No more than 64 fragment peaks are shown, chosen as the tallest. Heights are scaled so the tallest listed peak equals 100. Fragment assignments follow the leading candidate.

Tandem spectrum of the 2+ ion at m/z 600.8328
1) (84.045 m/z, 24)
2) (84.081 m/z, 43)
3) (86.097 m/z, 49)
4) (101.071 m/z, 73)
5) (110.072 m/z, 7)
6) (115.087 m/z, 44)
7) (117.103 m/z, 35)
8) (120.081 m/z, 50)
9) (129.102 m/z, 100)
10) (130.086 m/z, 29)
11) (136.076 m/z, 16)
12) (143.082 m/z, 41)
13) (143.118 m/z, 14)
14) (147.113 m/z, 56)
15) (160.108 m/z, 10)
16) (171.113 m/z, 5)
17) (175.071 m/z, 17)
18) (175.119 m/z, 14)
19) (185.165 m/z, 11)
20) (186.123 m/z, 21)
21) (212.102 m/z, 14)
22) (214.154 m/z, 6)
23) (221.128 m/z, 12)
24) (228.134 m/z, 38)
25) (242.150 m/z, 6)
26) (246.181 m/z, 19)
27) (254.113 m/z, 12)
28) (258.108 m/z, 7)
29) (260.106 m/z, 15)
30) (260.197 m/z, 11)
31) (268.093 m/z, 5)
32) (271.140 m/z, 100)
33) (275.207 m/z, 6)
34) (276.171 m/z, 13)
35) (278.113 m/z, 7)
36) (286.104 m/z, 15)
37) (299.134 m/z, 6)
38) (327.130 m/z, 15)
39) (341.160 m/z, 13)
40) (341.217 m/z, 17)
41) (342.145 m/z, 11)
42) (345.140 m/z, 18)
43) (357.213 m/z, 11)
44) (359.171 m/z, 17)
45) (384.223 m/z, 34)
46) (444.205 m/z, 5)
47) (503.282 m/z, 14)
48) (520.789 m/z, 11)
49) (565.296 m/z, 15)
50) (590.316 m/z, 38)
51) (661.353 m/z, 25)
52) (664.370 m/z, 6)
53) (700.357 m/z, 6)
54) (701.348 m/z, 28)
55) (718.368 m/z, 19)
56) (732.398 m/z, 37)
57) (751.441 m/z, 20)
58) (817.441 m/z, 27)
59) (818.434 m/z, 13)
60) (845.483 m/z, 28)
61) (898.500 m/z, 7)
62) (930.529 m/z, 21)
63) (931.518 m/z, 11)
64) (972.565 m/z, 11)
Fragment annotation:
271.140	b2
129.102	y1-18
101.071	imm Q
147.113	y1
86.097	imm L/I
115.087	a1
84.081	imm K-17
143.082	b1
590.316	y6
384.223	b3
130.086	y1-17
701.348	y7-17
817.441	y8
84.045	imm E-18
930.529	y9
246.181	y2
718.368	y7
345.140	SGAE internal
341.217	QLV internal
503.282	y5
254.113	b2-17
357.213	y3-18
520.789	y10-18^2
258.108	GAE internal
700.357	y7-18
Interpretation: (+43.01)-VQLVQSGAEVK
Probability: 0.99
Modified residues: carbamylation on the N-terminus
Chemical formula: C51H89N15O18
Monoisotopic mass: 1199.6510 Da
Precursor mass error: +0.0 ppm
Matched intensity: 59%
Bonds covered: 8 of 10
Precursor neutral mass: 1199.651 Da

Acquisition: Species sampled: Homo sapiens. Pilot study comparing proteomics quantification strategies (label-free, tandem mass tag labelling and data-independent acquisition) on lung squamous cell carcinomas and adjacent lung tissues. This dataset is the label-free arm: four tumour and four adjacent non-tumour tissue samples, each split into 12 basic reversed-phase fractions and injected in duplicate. The sample: material: lung tissue; clinical group: lung squamous cell carcinoma tumor; method: label-free LC-MS/MS, Q Exactive, basic reversed-phase fractionation; fraction: bRPLC fraction 07. The peptide ions were fragmented by HCD.